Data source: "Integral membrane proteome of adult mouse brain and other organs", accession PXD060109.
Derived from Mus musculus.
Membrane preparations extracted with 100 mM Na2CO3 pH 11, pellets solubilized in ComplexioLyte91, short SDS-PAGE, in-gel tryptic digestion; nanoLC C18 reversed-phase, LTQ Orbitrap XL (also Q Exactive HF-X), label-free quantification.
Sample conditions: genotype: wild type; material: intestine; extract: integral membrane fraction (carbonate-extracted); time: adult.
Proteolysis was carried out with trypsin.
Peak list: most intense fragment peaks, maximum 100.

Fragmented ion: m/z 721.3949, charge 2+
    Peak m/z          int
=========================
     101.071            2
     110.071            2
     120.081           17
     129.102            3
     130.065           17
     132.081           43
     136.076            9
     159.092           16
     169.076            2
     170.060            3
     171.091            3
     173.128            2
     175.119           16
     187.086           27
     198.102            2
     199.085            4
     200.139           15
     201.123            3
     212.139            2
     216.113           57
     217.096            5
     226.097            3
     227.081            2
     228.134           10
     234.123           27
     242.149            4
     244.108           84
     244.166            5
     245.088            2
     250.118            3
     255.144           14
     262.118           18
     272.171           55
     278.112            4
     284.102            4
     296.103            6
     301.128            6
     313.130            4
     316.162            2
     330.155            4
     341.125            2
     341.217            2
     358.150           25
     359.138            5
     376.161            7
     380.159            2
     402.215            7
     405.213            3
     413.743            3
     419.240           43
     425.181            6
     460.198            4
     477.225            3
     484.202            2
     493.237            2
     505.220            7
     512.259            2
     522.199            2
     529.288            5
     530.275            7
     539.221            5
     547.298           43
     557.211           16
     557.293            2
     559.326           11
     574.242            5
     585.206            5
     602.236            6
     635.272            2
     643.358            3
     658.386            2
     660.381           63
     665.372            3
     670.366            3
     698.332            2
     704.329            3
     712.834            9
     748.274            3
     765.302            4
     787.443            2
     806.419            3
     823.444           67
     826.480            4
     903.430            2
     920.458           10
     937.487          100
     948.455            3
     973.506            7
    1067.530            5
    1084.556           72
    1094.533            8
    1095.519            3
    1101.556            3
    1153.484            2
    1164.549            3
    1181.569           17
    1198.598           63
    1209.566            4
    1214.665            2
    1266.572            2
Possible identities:
- NILQWEVPAFPK: probable
Modifications: none
Monoisotopic mass: 1440.7765 Da
Precursor mass error: -0.9 ppm
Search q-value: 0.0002
Observed mass: 1440.775 Da
Peak assignments:
| m/z | ion |
|---|---|
| 101.071 | imm. Q |
| 120.081 | imm. F |
| 129.102 | y1-H2O |
| 159.092 | imm. W |
| 200.139 | a2 |
| 228.134 | b2 |
| 244.166 | y2 |
| 341.217 | b3 |
| 559.326 | y5 |
| 658.386 | y6 |
| 787.443 | y7 |
| 973.506 | y8 |
| 1084.556 | y9-NH3 |
| 1101.556 | y9 |
| 1214.665 | y10 |
Probably mixed in: GWNFNYLQFPR [z=2] - y1 175.119, b2 244.108, y2 272.171, b3 358.150, y3 419.240, b4 505.220, y4 547.298, y5 660.381, y6 823.444, y7 937.487, y9 1198.598